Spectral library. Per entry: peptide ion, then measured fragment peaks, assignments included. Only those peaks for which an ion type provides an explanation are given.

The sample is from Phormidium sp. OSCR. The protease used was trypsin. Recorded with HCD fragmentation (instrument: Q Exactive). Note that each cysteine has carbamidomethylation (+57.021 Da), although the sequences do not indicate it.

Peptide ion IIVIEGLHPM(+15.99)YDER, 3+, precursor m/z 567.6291
136.076 ... 9 [Imm-Y]
158.092 ... 3 [y1-NH3]
175.119 ... 22 [y1]
199.180 ... 100 [a2]
227.175 ... 41 [b2]
300.155 ... 7 [int IEG]
304.161 ... 72 [y2]
308.172 ... 6 [int GLH]
326.243 ... 6 [b3]
399.224 ... 8 [int VIEG]
413.673 ... 3 [y6^2]
437.215 ... 6 [int EGLH]
450.204 ... 3 [y7-CH4SO^2]
482.203 ... 9 [y7^2]
558.747 ... 15 [y9-NH3^2]
622.770 ... 4 [y10-H2O^2]
631.775 ... 10 [y10^2]
656.319 ... 6 [y11-CH4SO^2]
688.318 ... 11 [y11^2]
705.854 ... 10 [y12-CH4SO^2]
737.853 ... 18 [y12^2]
762.340 ... 30 [y6-CH4SO]
826.339 ... 37 [y6]
899.404 ... 10 [y7-CH4SO]
963.401 ... 9 [y7]
1069.508 ... 3 [y9-CH4SO]
1262.557 ... 4 [y10]
Confidence: confident, 99%